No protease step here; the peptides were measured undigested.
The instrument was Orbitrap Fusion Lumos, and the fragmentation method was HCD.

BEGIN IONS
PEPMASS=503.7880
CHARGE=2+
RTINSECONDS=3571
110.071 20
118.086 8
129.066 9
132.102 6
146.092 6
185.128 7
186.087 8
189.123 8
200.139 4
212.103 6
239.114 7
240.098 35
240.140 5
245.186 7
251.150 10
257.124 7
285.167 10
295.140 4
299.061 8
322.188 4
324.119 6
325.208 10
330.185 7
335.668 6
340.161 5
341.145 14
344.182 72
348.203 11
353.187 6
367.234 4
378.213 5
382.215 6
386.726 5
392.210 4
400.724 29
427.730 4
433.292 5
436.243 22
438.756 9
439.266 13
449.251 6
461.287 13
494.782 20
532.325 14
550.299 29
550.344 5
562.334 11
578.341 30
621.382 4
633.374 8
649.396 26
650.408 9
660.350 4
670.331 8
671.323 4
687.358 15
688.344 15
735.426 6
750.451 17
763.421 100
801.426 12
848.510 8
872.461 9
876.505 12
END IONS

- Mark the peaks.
  118.086: y1 +V
189.123: y2 +A
439.266: y4 +HL
325.208: y6^2 +PL
750.451: y7 +T
257.124: b2 +QQ
353.187: b6^2
239.114: b2-18
240.098: b2-17
340.161: b3-18
341.145: b3-17
550.299: b5-18
687.358: b6-18
688.344: b6-17
344.182: b6-18^2
801.426: b7-17
400.724: b7-18^2
872.461: b8-17
436.243: b8-18^2
494.782: prec-18^2
185.128: internal LA
251.150: internal LH
322.188: internal HLA
348.203: internal PLH
449.251: internal TPLH
461.287: internal PLHL
532.325: internal PLHLA
110.071: imm(H)

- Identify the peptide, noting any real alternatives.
  1) QQTPLHLAV | near certain

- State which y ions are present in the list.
  y1, y2, y4, y6 and y7.

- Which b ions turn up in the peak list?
  b2 and b6.

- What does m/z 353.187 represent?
  What appears at m/z 353.187 is b6^2, namely the first 6 residues (QQTPLH), charge 2+.